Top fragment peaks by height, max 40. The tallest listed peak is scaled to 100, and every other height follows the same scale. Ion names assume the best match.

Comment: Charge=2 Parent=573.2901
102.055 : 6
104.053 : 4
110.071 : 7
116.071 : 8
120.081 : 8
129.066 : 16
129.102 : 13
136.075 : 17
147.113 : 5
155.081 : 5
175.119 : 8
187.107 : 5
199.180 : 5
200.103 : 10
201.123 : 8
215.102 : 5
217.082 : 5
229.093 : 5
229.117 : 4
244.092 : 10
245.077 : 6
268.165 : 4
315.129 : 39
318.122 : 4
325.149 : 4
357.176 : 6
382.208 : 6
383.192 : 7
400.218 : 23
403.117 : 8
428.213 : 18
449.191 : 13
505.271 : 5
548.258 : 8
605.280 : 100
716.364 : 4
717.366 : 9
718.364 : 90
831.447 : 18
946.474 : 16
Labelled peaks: y1 175.12, y3 449.19, y4 548.26, y5 605.28, y6 718.36, y7 831.45, y8 946.47, b2 129.07, b3 200.10, b4 315.13, b5 428.21, y2-NH3 318.12, a5 400.22, internal DI-CO 201.12, internal DI 229.12, internal GAD 244.09, internal GADI 357.18
Possible sequences:
1. AGADIIGVNC[Carbamidomethyl]R (99%)
Chemical formula: C46H80N16O16S | Theoretical neutral mass: 1144.5659 Da | Precursor mass error: -0.2 ppm | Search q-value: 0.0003 | Precursor neutral mass: 1144.566 Da | Residues whose order the peaks leave open: A1-G2, N9-C10

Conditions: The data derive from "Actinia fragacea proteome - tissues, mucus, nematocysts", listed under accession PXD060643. The sample material stems from Actinia fragacea. Experimental condition: extract: SDT buffer protein extract, trypsin digest. Cleaved with trypsin. Tandem mass spectra were obtained on Q Exactive HF by means of HCD fragmentation.